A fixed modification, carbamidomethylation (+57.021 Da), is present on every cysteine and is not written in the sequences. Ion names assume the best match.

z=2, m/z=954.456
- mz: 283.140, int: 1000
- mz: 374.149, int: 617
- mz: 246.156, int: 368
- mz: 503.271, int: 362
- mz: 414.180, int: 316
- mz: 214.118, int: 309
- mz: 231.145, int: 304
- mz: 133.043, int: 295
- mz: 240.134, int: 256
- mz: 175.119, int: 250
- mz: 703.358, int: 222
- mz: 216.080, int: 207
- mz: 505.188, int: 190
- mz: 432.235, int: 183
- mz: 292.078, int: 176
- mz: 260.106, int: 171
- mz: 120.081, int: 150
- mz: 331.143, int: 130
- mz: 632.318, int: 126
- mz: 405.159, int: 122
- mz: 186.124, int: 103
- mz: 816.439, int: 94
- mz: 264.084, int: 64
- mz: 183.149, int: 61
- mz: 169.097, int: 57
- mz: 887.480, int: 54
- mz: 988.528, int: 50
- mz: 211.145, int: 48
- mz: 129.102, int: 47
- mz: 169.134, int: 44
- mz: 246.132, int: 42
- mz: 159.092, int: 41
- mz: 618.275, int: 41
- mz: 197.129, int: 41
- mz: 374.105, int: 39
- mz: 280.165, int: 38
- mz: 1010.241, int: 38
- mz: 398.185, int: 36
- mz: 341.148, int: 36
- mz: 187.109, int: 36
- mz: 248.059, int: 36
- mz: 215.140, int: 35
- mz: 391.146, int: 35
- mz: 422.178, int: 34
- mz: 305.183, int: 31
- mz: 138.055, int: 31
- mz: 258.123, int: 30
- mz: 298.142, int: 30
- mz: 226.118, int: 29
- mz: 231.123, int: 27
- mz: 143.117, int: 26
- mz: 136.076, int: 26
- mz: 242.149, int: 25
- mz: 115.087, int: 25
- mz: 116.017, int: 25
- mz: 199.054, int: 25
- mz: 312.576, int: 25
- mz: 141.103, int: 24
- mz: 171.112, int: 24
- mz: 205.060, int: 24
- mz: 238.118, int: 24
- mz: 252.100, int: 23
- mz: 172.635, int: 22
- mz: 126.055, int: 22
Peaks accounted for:
mz,ion
175.119,y1
246.156,y2
432.235,y3
503.271,y4
632.318,y5
703.358,y6
816.439,y7
887.480,y8
988.528,y9
214.118,b2
374.149,b3
505.188,b4
618.275,b5
186.124,a2
258.123,int(AW)
260.106,int(VC)
264.084,int(CM-CO)
292.078,int(CM)
391.146,int(VCM)
133.043,immonium C(cam)
159.092,immonium W
Putative IDs:
1. [Carbamyl]-AVCMLSNTTAIAEAWAR: 0.90
Mods: carbamylation on the N-terminus
Molecular formula: C80H130N24O26S2
Monoisotopic mass: 1906.9030 Da
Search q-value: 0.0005
Precursor neutral mass: 1906.897 Da

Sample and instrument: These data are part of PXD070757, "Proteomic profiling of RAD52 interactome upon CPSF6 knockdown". Taxonomy: Homo sapiens. Experimental condition: strain: HEK293T; material: cells; genotype: control shRNA; extract: anti-FLAG immunoprecipitation. Cleavage enzyme: trypsin. Mass spectrometer Q Exactive, fragmentation HCD.